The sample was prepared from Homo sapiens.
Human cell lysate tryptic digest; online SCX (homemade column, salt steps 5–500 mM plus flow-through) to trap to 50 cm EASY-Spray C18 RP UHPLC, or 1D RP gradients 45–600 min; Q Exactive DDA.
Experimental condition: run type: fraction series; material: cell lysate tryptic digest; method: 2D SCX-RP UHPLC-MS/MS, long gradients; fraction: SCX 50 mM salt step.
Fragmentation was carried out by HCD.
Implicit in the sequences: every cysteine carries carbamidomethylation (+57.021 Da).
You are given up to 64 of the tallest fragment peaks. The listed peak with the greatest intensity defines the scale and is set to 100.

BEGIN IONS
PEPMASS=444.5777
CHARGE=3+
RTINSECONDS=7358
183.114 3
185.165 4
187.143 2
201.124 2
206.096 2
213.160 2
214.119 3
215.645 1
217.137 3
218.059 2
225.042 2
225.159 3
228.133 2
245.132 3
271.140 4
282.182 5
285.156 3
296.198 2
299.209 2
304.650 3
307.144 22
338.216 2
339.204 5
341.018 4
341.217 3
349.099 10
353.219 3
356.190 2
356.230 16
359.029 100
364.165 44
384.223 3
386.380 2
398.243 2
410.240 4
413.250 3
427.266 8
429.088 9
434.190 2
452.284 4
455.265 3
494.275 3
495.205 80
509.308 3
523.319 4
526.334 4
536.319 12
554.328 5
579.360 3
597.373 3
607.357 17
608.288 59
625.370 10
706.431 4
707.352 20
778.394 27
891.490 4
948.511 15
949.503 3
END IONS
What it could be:
1) GLGGVGLAVIMGCK, confident
Calculated monoisotopic mass: 1330.7101 Da; Mass error: +0.9 ppm; Backbone bonds with an ion: 10 of 13; Order not fixed by the main ion series: G1-G3, C13-K14
Ion assignments:
y2 307.144
y3 364.165
y4 495.205
y5 608.288
y5 2+ 304.650
y6 707.352
y7 778.394
y8 891.490
y9 948.511
b3 228.133
b4 285.156
b5 384.223
b7 554.328
b8 625.370
b7-H2O 536.319
b8-H2O 607.357
b9-H2O 706.431
a5 356.230
a7 526.334
a8 597.373
internal VI-CO 185.165
internal VI 213.160
internal GGV 214.119
internal IM-CO 217.137
internal GC 218.059
internal IM 245.132
internal GGVG 271.140
internal VGLA 341.217
internal MGC 349.099